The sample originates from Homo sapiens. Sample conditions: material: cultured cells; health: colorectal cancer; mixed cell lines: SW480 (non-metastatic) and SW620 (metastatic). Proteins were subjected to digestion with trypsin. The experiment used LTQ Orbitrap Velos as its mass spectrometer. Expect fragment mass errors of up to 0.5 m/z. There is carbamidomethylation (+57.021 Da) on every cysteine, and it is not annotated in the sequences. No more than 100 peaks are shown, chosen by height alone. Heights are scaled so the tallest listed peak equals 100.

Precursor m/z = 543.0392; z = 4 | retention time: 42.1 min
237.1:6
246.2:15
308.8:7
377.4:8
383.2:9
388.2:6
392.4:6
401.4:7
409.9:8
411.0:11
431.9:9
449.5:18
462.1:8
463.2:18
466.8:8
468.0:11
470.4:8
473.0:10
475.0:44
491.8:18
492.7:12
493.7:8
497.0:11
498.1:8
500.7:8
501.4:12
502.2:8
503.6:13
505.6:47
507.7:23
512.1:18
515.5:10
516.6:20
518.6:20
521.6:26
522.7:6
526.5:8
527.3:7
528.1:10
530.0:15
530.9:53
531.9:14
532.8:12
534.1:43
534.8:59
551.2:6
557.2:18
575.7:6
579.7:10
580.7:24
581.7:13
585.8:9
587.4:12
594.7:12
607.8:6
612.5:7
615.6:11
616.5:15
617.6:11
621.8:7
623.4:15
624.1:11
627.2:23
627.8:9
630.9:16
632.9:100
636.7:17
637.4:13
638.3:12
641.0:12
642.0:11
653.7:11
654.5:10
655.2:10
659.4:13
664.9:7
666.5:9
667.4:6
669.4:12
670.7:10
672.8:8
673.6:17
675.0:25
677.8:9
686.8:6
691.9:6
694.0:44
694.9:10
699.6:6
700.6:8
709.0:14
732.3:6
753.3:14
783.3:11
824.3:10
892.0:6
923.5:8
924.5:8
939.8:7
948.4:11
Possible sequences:
1) CLHEDKNLVHVAHDLIQK, 0.99
Formula: C94H153N29O28S; Theoretical neutral mass: 2168.1161 Da; Precursor mass error: +5.4 ppm; Intensity explained: 31%; Bonds covered: 11 of 17; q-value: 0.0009; Source protein: Protein FAM118B (FAM118B, Q9BPY3); Species: Homo sapiens; Residues whose order the peaks leave open: C1-L2, H3-D5, N7-L8, I16-K18
Labelled peaks: a2 = 246.2, y5^2 = 308.8, y6^2 = 377.4, y3 = 388.2, b6^2 = 392.4, y4 = 501.4, y13^3 or b8^2 = 505.6, y9^2 = 530.9, y10^2 = 580.7, y5 = 616.5, b10^2 = 624.1, y16^3 = 632.9, b5 = 655.2, b11^2 = 673.6, y12^2 = 694.0, b12^2 = 709.0, y6 = 753.3, b6 = 783.3, y7 = 824.3, y8 = 923.5, y16^2 or b16^2 = 948.4